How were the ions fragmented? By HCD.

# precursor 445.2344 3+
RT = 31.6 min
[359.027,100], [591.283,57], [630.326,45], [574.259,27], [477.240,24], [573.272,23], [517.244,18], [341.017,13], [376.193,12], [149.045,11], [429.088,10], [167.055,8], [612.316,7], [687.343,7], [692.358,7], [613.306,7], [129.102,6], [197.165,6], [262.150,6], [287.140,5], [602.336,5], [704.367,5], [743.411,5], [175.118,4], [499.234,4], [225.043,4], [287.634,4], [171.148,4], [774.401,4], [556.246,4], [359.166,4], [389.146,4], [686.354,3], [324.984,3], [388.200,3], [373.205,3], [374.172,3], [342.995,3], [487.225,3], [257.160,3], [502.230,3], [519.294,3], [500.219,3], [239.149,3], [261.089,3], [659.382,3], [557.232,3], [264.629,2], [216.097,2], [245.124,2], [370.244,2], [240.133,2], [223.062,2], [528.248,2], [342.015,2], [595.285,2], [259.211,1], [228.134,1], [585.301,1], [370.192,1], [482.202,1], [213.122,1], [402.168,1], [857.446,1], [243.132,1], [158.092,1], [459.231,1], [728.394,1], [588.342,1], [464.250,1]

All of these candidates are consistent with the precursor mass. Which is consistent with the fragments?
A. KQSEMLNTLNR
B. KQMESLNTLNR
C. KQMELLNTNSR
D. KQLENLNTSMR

C (KQMELLNTNSR). Matched ions (b and y): 2 for A, 4 for B, 12 for C and 3 for D.

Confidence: 0.99
Matched peaks: 158.092 y1-NH3, 175.118 y1, 216.097 NT internal, 228.134 LN internal, 239.149 b2-H2O, 240.133 b2-NH3, 243.132 EL internal, 245.124 y2-NH3, 257.160 b2, 261.089 ME internal, 262.150 y2, 287.140 y5-H2O^2, 287.634 y5-NH3^2, 359.166 y3-NH3, 370.192 b3-H2O, 374.172 MEL internal, 376.193 y3, 388.200 b3, 389.146 QME internal, 459.231 y4-H2O, 477.240 y4, 499.234 b4-H2O, 500.219 b4-NH3, 502.230 QMEL internal, 517.244 b4, 573.272 y5-H2O, 574.259 y5-NH3, 591.283 y5, 612.316 b5-H2O, 630.326 b5, 686.354 y6-H2O, 687.343 y6-NH3, 704.367 y6, 743.411 b6, 857.446 b7